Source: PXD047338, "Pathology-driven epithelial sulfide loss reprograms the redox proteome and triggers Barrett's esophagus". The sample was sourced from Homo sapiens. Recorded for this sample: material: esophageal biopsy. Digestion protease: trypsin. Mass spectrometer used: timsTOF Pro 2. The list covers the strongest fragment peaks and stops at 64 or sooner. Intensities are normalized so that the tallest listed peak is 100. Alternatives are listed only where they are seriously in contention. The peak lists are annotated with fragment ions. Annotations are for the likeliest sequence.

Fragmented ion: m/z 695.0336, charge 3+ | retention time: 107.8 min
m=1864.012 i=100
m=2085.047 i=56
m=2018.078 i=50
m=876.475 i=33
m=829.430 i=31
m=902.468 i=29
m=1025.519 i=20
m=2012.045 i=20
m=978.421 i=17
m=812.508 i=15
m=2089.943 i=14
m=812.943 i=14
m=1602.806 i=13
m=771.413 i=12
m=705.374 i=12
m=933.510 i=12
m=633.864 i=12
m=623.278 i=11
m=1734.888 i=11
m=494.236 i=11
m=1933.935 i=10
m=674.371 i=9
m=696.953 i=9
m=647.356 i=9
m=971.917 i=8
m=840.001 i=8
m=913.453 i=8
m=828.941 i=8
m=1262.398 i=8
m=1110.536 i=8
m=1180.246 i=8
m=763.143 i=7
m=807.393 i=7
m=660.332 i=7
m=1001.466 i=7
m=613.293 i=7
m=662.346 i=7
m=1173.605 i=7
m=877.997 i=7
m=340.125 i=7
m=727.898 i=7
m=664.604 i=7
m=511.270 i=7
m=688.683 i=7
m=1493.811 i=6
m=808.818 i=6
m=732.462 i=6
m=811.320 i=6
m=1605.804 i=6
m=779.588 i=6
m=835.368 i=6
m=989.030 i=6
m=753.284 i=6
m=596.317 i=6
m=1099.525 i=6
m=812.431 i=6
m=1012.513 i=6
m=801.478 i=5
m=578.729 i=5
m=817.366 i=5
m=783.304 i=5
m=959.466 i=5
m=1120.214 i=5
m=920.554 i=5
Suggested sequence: not identified
Measured neutral mass: 2082.079 Da